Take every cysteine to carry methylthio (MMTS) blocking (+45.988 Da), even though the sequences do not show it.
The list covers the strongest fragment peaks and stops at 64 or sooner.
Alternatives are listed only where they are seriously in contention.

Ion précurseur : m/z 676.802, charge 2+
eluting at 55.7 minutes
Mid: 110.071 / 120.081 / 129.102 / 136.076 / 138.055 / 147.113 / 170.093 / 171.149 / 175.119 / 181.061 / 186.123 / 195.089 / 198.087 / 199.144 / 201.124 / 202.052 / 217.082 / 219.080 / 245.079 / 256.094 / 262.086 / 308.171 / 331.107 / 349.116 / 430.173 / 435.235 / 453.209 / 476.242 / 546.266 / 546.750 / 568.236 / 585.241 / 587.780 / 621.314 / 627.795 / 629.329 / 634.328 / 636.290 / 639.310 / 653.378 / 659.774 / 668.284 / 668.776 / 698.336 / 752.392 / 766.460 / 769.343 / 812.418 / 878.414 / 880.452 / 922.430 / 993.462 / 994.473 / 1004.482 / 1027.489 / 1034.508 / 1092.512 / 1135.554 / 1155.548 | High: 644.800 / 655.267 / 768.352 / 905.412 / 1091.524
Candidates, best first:
1. NM[+15.9949]SVHLSPCFR [99%]
Modified residues: oxidation on M2; Molecular formula: C56H89N17O16S3; Explained intensity: 51%; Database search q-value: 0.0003; Measured neutral mass: 1351.589 Da
Ions assigned: 110.07 [imm H]; 120.08 [imm F]; 175.12 [y1]; 198.09 [b2-CH4SO]; 201.12 [int(LS)]; 262.09 [b2]; 331.11 [b3-H2O]; 349.12 [b3]; 430.17 [b4-H2O]; 435.24 [int(HLSP)]; 453.21 [y7 2+]; 546.27 [y9 2+]; 568.24 [y4]; 585.24 [b5]; 634.33 [b6-CH4SO]; 644.80 [p-CH4SO 2+]; 655.27 [y5]; 668.28 [p-NH3 2+]; 698.34 [b6]; 768.35 [y6]; 905.41 [y7]; 1004.48 [y8]; 1091.52 [y9]

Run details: The sample analysed here came from Rattus norvegicus. Recorded for this sample: strain: BXH6 recombinant inbred; material: liver; genotype: wild type. Digest: trypsin. Instrument: Orbitrap Exploris 480, HCD.